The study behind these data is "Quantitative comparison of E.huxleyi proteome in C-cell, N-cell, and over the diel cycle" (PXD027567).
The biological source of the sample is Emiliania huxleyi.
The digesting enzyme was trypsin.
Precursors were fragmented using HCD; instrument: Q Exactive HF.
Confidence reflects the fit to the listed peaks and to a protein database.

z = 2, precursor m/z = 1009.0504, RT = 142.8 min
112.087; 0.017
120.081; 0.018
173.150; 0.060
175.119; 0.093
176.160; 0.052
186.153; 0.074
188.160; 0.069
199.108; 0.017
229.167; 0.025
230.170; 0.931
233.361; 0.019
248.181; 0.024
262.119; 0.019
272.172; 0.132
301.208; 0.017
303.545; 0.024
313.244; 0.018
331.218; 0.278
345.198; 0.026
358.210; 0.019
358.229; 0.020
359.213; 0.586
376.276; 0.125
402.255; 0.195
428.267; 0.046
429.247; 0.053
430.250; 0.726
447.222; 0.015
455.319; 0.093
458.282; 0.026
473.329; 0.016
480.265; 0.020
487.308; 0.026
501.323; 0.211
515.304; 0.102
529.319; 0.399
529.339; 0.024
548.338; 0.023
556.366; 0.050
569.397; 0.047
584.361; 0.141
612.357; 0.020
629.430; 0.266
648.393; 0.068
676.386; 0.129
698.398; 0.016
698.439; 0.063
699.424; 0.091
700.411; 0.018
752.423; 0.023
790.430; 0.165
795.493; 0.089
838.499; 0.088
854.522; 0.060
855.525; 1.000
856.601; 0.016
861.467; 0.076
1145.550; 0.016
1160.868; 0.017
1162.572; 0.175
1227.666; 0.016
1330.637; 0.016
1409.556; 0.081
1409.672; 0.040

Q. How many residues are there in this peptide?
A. 13 residues.

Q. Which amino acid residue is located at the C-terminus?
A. Arginine, written R.

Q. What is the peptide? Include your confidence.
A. (tmt)-EAVFNAWDPEK(tmt)PR
Probability correct: 99%
Other contenders: none close

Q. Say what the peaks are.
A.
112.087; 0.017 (R-NH3 immonium)
120.081; 0.018 (F immonium)
173.150; 0.060 (none)
175.119; 0.093 (y1)
176.160; 0.052 (none)
186.153; 0.074 (none)
188.160; 0.069 (none)
199.108; 0.017 (none)
229.167; 0.025 (none)
230.170; 0.931 (intact tag)
233.361; 0.019 (none)
248.181; 0.024 (none)
262.119; 0.019 (internal FN)
272.172; 0.132 (y2)
301.208; 0.017 (none)
303.545; 0.024 (none)
313.244; 0.018 (none)
331.218; 0.278 (a1)
345.198; 0.026 (none)
358.210; 0.019 (none)
358.229; 0.020 (none)
359.213; 0.586 (b1)
376.276; 0.125 (none)
402.255; 0.195 (a2)
428.267; 0.046 (none)
429.247; 0.053 (none)
430.250; 0.726 (b2)
447.222; 0.015 (none)
455.319; 0.093 (internal K(tmt)P)
458.282; 0.026 (none)
473.329; 0.016 (none)
480.265; 0.020 (none)
487.308; 0.026 (internal EK(tmt))
501.323; 0.211 (a3)
515.304; 0.102 (none)
529.319; 0.399 (b3)
529.339; 0.024 (none)
548.338; 0.023 (none)
556.366; 0.050 (none)
569.397; 0.047 (none)
584.361; 0.141 (internal PEK(tmt))
612.357; 0.020 (none)
629.430; 0.266 (y3)
648.393; 0.068 (a4)
676.386; 0.129 (b4)
698.398; 0.016 (none)
698.439; 0.063 (none)
699.424; 0.091 (none)
700.411; 0.018 (none)
752.423; 0.023 (none)
790.430; 0.165 (b5)
795.493; 0.089 (none)
838.499; 0.088 (y5-NH3)
854.522; 0.060 (none)
855.525; 1.000 (y5)
856.601; 0.016 (none)
861.467; 0.076 (b6)
1145.550; 0.016 (b8-NH3)
1160.868; 0.017 (none)
1162.572; 0.175 (b8)
1227.666; 0.016 (y8)
1330.637; 0.016 (none)
1409.556; 0.081 (none)
1409.672; 0.040 (none)

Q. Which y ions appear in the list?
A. y1, y2, y3, y5 and y8.

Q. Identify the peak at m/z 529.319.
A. The ion b3 gives the peak at m/z 529.319; it corresponds to the first 3 residues (EAV), charge 1+.

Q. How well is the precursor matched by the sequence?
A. Calculated m/z 1009.0490 implies an error of +1.4 ppm.

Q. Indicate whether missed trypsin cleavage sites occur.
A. Count: 0.